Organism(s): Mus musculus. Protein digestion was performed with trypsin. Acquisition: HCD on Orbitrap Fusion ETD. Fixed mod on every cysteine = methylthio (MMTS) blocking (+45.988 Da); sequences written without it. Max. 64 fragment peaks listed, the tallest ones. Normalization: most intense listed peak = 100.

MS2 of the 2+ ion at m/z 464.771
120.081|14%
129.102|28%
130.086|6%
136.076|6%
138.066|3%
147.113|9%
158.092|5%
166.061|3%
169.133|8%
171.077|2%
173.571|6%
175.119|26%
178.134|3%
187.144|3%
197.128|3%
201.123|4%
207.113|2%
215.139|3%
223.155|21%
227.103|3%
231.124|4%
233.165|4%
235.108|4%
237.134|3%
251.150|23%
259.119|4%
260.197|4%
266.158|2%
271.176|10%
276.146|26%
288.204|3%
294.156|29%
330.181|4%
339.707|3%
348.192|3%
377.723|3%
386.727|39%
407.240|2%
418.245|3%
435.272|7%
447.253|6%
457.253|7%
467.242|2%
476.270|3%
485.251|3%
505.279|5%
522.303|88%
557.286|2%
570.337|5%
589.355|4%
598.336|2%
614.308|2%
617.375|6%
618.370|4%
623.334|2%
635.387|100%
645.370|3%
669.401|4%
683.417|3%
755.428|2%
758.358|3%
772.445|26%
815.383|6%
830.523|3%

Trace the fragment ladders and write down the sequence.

For the precursor at m/z 464.771 in charge state 2+, the neutral mass is 927.527 Da.

In the y series, reading runs from the C-terminus and begins at water plus a proton (19.018):
y1 175.119: +156.101 = R
y2 288.204: +113.085 = L/I
y3 435.272: +147.068 = F
y4 522.303: +87.031 = S
y5 635.387: +113.084 = L/I
y6 772.445: +137.058 = H
What is left from the last y ion to MH+: 156.09 = a gap that may be R, or G + V (this step gives no order)

b-ion ladder, read starting at the N-terminus, from a single proton (1.007):
b(n) 294.156: +293.149 = a gap that may be H + R (this step gives no order)
b(n) 407.240: +113.084 = L/I

What the steps support is <gap 156.09>HLSFLR; they leave the rest open. Mass does not tell L from I, so L stands for either.

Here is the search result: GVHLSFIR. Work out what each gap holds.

GV accounts for the 156.09 gap (calc. 156.090).
Whole peptide: calculated 927.529 Da, measured 927.527.

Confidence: 99%
Ion assignments: 635.39 is y5; 522.30 is y4; 386.73 is y6++; 294.16 is b3; 129.10 is a2; 276.15 is b3-H2O; 175.12 is y1; 772.45 is y6; 251.15 is int(HL); 223.16 is int(HL-CO); 120.08 is immonium F; 271.18 is y2-NH3; 435.27 is y3; 617.38 is y5-H2O; 158.09 is y1-NH3; 505.28 is y4-NH3; 330.18 is int(LSF-H2O); 235.11 is int(SF); 201.12 is int(LS); 418.25 is y3-NH3; 348.19 is int(LSF); 288.20 is y2; 485.25 is int(HLSF); 237.13 is int(VH); 407.24 is b4; 623.33 is b6-H2O; 266.16 is a3; 207.11 is int(SF-CO)